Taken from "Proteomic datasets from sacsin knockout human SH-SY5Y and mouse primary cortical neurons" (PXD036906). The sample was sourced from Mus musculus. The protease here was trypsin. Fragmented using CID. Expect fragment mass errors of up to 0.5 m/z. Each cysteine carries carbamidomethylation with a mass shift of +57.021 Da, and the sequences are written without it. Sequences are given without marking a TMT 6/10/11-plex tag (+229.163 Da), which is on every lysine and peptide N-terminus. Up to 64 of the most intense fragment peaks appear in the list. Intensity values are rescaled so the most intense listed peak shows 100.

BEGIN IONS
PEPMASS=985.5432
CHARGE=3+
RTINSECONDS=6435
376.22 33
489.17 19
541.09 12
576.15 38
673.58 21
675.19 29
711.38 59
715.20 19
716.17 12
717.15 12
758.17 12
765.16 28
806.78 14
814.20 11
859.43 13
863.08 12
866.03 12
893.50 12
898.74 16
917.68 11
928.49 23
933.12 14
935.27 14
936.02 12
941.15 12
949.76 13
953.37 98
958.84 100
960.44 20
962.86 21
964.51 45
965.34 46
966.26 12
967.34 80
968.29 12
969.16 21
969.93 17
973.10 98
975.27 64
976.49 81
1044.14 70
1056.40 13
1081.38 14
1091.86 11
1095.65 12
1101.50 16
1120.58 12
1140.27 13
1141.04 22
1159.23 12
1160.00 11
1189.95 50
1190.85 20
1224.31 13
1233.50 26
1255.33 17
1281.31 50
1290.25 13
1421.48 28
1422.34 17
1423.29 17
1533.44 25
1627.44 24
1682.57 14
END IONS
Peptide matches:
1) TSFSLPIPLCSTPGFCTAIVSLK	fairly high
Modifications: only the fixed ones
Elemental formula: C129[13C]8H222N28[15N]2O37S2
Error: +0.5 ppm
Intensity explained: 35%
Bonds covered: 11 of 22
Protein: RAB6A-GEF complex partner protein 2 (Rgp1, Q8BHT7)
Organism: Mus musculus
Observed mass: 2953.608 Da
Order not fixed by the main ion series: T1-L5, P6-I7, P8-S11, P13-F15, A18-I19
Peak labels:
- 376.22: y1
- 489.17: y2
- 576.15: y3
- 675.19: y4
- 711.38: y11^2
- 717.15: b11^2
- 758.17: b12-H2O^2
- 765.16: b5
- 806.78: b13-H2O^2
- 859.43: y6
- 917.68: b15^2
- 960.44: y7
- 975.27: b7
- 1095.65: y18^2
- 1120.58: y8
- 1140.27: b19^2
- 1189.95: b20^2
- 1233.50: b21^2
- 1281.31: b22-H2O^2
- 1290.25: b22^2
- 1421.48: y11
- 1422.34: y11 isotope
- 1533.44: b12